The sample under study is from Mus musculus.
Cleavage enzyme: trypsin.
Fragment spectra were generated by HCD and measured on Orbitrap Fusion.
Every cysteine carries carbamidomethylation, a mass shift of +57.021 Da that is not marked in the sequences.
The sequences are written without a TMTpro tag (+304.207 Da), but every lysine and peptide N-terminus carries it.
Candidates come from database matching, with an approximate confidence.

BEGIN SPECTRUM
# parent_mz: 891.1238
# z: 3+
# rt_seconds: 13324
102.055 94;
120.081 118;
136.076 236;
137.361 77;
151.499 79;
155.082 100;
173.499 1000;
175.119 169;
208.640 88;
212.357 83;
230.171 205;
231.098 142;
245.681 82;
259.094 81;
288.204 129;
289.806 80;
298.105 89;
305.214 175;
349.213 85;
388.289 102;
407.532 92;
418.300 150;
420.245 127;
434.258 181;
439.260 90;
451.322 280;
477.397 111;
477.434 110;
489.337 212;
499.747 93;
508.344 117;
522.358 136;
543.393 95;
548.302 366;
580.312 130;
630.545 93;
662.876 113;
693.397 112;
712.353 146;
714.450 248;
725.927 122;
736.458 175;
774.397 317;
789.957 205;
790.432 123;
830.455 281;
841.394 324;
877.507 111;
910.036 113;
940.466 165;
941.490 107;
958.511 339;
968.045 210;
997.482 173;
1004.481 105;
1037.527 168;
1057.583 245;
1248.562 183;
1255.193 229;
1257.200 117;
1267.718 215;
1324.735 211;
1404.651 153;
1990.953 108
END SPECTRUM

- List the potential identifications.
  ENPETEEDVGPIVQHIYELR (prob. 0.99)

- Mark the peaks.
  102.055 [imm E], 136.076 [imm Y], 175.119 [y1], 288.204 [y2], 305.214 [cleaved tag], 434.258 [b1], 548.302 [b2], 580.312 [y4], 662.876 [y11++], 693.397 [y5], 774.397 [b4], 830.455 [y6], 941.490 [y7-NH3], 958.511 [y7], 1004.481 [b6], 1037.527 [b16-H2O++], 1057.583 [y8], 1248.562 [b8], 1267.718 [y10], 1324.735 [y11], 1404.651 [b10]